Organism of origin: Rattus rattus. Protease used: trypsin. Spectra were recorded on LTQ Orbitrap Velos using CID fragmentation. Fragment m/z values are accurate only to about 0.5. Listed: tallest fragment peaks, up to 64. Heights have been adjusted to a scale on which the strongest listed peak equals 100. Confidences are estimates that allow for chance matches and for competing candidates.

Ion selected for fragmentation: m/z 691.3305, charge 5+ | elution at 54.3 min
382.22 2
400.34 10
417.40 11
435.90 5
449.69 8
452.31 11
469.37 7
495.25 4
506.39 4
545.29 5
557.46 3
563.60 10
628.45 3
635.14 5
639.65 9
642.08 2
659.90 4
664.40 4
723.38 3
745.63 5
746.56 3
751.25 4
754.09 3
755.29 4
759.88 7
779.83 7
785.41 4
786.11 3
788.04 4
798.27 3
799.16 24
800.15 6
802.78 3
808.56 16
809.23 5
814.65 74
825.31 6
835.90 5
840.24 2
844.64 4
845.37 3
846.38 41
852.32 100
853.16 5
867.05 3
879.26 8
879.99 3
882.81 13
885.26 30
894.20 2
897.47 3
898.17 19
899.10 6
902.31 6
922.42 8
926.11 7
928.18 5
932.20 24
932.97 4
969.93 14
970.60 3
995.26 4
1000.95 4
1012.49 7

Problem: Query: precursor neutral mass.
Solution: 3451.616 Da = 5 × (m/z − 1.00728).

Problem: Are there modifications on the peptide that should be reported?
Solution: Yes (an iTRAQ 8-plex tag on the N-terminus and dioxidation on W2).

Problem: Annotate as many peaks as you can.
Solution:
417.40 → y3 +LER
545.29 → y4 +Q
563.60 → y15+++
639.65 → y17+++ +ID
814.65 → y22+++
852.32 → y23+++ +I
885.26 → y24+++ +V
452.31 → b1 +[iTRAQ8plex]-F
799.16 → b3 +W[Dioxidation]E
898.17 → b4 +V
882.81 → b12++
800.15 → b3 isotope
899.10 → b4 isotope

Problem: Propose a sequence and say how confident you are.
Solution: [iTRAQ8plex]-FW[Dioxidation]EVISDEHGIDPTGTYHGDSDLQLER
Estimated confidence: probable

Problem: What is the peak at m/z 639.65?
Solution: The peak at m/z 639.65 belongs to y17+++, i.e. the last 17 residues (IDPTGTYHGDSDLQLER), charge 3+.

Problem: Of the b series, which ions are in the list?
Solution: b1, b3, b4 and b12.